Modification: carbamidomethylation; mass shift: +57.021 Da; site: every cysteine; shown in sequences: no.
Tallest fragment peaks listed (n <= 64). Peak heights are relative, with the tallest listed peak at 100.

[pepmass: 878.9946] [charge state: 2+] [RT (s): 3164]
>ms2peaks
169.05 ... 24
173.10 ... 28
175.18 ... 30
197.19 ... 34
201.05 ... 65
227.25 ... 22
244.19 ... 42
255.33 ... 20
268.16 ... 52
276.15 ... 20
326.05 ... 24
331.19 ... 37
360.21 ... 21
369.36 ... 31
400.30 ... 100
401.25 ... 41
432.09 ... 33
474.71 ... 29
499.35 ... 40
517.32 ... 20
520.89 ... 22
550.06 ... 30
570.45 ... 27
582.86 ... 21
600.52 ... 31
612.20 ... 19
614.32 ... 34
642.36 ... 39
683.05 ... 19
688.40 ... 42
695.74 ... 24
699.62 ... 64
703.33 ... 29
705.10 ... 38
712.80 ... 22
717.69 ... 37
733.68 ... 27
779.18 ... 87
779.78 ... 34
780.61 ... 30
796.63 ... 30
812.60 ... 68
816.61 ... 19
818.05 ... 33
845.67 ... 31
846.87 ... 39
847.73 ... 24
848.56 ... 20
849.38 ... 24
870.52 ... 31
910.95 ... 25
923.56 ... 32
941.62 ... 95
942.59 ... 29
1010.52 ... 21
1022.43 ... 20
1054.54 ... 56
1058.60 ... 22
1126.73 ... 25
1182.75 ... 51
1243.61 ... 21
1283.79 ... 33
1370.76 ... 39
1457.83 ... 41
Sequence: TVVSSTGALELAEVPKR (99%)
Mods: none
Molecular formula: C76H133N21O26
Mass error: +0.9 ppm
Matched intensity: 45%
Cleavages seen: 12 of 16
Neutral mass: 1755.975 Da
Residues the ladder does not order: T1-V2, G7-A8, A12-E13, P15-K16
Ions assigned:
* 173.10 = a_2
* 175.18 = y_1
* 201.05 = b_2
* 400.30 = y_3
* 499.35 = y_4
* 582.86 = y_11-18^2+
* 614.32 = b_7-18
* 642.36 = y_12^2+
* 699.62 = y_6
* 703.33 = b_8
* 779.18 = y_15^2+
* 812.60 = y_7
* 816.61 = b_9
* 941.62 = y_8
* 942.59 = y_8 isotope
* 1054.54 = y_9
* 1058.60 = b_11
* 1182.75 = y_11
* 1283.79 = y_12
* 1370.76 = y_13
* 1457.83 = y_14

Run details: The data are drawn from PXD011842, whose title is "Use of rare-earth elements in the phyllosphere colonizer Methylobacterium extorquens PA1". The specimen is from Methylorubrum extorquens PA1. Experimental condition: strain: PA1; material: bacterial cells; setting: in planta (Arabidopsis thaliana phyllosphere). Peptides were produced with trypsin as the protease. Data were collected with HCD fragmentation on Orbitrap Fusion. Fragments were measured at unit resolution, so match them within 0.5 m/z.